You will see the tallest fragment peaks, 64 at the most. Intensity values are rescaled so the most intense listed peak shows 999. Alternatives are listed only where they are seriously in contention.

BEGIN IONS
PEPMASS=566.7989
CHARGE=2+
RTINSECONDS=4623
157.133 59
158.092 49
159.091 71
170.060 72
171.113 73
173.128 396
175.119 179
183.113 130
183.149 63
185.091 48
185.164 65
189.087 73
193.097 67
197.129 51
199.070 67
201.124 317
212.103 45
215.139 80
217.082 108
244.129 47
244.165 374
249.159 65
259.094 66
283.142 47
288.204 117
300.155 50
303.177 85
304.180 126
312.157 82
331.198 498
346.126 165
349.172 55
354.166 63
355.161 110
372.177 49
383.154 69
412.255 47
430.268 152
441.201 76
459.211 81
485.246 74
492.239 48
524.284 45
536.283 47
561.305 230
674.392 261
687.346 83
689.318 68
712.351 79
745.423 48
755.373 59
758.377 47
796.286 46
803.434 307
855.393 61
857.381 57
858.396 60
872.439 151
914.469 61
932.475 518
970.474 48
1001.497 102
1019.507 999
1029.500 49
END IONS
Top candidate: ISEELMVSPK
Match probability: 99%
Molecular formula: C49H85N11O17S; Monoisotopic mass: 1131.5846 Da; Mass error: -1.2 ppm; Explained intensity: 66%; Bond coverage: 8 of 9; Protein match: Malate dehydrogenase 1 (mdh1, O67655); Termini: one end was not made by the enzyme
Explained peaks: 244.165 = y2 +PK, 331.198 = y3 +S, 430.268 = y4 +V, 561.305 = y5 +M, 674.392 = y6 +L, 803.434 = y7 +E, 932.475 = y8 +E, 1019.507 = y9 +S, 201.124 = b2 +IS, 459.211 = b4 +EE, 412.255 = y4-H2O, 914.469 = y8-H2O, 1001.497 = y9-H2O, 183.113 = b2-H2O, 312.157 = b3-H2O, 441.201 = b4-H2O, 173.128 = a2, 185.091 = internal SP, 189.087 = internal SE-CO, 199.070 = internal SE-H2O, 217.082 = internal SE, 259.094 = internal EE, 346.126 = internal SEE, 354.166 = internal EEL-H2O, 372.177 = internal EEL

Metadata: Taxon: Aquifex aeolicus. Recorded for this sample: strain: VF5; material: cells; medium: SME mineral medium with thiosulfate under H2/CO2; time: late exponential phase; extract: total protein extract (5% SDS), S-Trap digestion. Proteolysis was carried out with trypsin. Instrument used: Q Exactive. Fragmentation used: HCD.